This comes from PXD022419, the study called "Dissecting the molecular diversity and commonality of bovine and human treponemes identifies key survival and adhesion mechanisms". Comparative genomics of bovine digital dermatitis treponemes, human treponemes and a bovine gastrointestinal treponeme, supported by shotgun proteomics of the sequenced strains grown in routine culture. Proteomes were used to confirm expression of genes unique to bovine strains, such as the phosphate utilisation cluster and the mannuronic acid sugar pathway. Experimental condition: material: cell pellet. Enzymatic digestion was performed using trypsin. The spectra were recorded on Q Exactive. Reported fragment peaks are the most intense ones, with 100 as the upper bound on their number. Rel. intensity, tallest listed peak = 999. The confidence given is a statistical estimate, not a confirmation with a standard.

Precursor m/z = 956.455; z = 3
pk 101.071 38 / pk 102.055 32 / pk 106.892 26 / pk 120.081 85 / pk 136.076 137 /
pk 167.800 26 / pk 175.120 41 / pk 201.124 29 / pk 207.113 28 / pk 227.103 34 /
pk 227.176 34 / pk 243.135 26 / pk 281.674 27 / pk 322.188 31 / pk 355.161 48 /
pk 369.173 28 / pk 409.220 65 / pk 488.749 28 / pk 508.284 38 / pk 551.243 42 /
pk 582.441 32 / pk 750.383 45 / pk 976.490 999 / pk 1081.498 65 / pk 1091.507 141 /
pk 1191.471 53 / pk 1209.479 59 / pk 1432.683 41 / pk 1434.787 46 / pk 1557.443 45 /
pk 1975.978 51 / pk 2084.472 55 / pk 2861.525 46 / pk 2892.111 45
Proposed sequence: MGQSYQGDPSSALLEVLDPEQNVSFR
How sure: 90%
PTMs: none | Backbone bonds with an ion: 9 of 25 | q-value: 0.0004 | From protein: Lon protease (lon, A0AA87NS96) | Location: 460-485 | Order not fixed by the main ion series: M1-A12, E15-L17, P19-E20, Q21-N22
Interpreted peaks: 976.490 y8 | 1091.507 y9 | 136.076 immonium Y | 120.081 immonium F | 409.220 y3 | 1209.479 b12 | 1191.471 b12-H2O | 355.161 PEQ internal | 750.383 y6 | 175.120 y1 | 1432.683 y12 | 508.284 y4 | 101.071 immonium Q | 227.176 LL internal | 227.103 PE internal | 102.055 immonium E | 322.188 y2 | 488.749 y8 2+ | 243.135 LE internal